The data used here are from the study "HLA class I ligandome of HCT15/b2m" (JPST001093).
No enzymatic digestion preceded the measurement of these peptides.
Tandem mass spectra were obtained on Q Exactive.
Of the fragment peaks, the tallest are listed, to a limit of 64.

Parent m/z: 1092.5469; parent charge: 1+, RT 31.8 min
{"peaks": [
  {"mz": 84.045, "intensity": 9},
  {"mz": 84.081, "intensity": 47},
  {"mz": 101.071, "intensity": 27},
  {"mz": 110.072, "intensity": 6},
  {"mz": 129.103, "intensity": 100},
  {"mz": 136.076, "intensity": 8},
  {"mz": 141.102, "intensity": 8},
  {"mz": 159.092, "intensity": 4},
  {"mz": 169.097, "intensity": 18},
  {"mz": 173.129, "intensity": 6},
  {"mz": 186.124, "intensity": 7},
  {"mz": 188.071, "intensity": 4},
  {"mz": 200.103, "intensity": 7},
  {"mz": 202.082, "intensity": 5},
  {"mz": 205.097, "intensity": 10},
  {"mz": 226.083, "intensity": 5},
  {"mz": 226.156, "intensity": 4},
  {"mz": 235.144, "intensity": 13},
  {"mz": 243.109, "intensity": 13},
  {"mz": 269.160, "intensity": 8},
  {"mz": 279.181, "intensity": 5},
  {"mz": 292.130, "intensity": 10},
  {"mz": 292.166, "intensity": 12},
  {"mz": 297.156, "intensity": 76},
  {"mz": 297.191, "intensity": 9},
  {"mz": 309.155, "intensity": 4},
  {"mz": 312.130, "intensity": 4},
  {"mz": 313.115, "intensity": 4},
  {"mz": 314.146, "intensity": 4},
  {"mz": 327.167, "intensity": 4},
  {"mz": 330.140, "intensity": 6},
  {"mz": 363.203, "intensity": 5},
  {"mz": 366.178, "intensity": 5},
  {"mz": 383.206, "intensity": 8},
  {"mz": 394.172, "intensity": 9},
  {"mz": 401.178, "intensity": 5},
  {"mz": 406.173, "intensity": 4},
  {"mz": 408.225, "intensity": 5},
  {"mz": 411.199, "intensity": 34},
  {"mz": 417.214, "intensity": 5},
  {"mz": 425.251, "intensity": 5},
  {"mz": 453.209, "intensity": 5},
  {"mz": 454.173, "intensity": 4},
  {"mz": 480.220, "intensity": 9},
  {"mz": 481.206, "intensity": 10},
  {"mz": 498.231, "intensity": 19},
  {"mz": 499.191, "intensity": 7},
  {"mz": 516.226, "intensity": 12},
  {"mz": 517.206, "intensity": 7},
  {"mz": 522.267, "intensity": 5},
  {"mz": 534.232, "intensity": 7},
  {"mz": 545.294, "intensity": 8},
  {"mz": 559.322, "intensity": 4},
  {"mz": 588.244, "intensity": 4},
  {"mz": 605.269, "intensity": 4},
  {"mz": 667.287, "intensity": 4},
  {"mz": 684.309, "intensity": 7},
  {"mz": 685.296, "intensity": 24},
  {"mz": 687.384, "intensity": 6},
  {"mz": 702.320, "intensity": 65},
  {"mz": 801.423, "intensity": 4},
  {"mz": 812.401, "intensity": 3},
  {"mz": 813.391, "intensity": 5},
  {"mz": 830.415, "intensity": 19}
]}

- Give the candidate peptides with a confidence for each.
  VYKPAQNSW (almost certain)

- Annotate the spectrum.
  {"205.097": "y(1)", "292.130": "y(2)", "406.173": "y(3)", "534.232": "y(4)", "605.269": "y(5)", "702.320": "y(6)", "830.415": "y(7)", "559.322": "b(5)", "687.384": "b(6)", "801.423": "b(7)", "516.226": "y(4)-H2O", "517.206": "y(4)-NH3", "588.244": "y(5)-NH3", "684.309": "y(6)-H2O", "685.296": "y(6)-NH3", "812.401": "y(7)-H2O", "813.391": "y(7)-NH3", "235.144": "a(2)", "297.156": "internal PAQ", "297.191": "internal KPA", "312.130": "internal QNS-H2O", "314.146": "internal AQN", "330.140": "internal QNS", "401.178": "internal AQNS", "411.199": "internal PAQN", "425.251": "internal KPAQ", "498.231": "internal PAQNS", "84.045": "immonium Q-NH3", "84.081": "immonium K-NH3", "101.071": "immonium Q", "136.076": "immonium Y", "159.092": "immonium W"}

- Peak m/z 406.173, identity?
  m/z 406.173, ion y(3), the last 3 residues (NSW), charge 1+.

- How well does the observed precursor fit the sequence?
  Taking 1092.5473 as the calculated m/z, the error equals -0.3 ppm.

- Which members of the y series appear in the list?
  y1, y2, y3, y4, y5, y6 and y7.

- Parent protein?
  Kelch repeat and BTB domain-containing protein 6 (KBTBD6, Q86V97), residues 407 to 415 (shared; other genes: 1).